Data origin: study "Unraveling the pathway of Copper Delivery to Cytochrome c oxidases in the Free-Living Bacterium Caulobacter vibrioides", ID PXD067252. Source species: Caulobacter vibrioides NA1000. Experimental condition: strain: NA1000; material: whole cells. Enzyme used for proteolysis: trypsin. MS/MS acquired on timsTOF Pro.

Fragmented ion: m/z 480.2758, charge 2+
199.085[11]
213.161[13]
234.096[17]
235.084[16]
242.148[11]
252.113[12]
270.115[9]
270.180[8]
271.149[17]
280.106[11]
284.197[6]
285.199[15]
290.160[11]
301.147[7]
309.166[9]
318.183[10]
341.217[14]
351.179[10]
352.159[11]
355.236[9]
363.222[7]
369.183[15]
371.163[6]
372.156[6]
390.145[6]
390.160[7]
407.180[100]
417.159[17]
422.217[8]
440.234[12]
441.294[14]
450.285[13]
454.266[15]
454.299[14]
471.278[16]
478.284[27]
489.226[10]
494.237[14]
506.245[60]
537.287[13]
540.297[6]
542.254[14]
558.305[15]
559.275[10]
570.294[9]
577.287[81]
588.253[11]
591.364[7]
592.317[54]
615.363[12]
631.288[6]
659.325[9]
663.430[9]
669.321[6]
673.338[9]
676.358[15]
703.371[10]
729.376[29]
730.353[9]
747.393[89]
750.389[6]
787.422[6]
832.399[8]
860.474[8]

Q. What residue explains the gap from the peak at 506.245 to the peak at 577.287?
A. It works out to 71.042, which fits alanine (A) (residue mass 71.037).

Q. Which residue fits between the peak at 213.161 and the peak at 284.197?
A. That is a gap of 71.036, so it matches alanine (A) (residue mass 71.037).

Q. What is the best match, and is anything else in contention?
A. VLAVAVHNH (confidence 0.99)

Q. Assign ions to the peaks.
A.
407.18  y3+
506.25  y4+
577.29  y5+
676.36  y6+
747.39  y7+
860.47  y8+
213.16  b2+
284.20  b3+
454.30  b5+
489.23  y4-NH3+
659.33  y6-NH3+
730.35  y7-NH3+
471.28  precursor-H2O++
270.18  internal VAV
341.22  internal AVAV
351.18  internal VHN
355.24  internal LAVA
422.22  internal AVHN

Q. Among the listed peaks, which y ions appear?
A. y3, y4, y5, y6, y7 and y8.

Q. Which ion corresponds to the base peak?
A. m/z 407.180 = y3+; the last 3 residues (HNH), charge 1+.

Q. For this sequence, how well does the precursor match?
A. The error is +2.3 ppm, given a calculated m/z of 480.2747.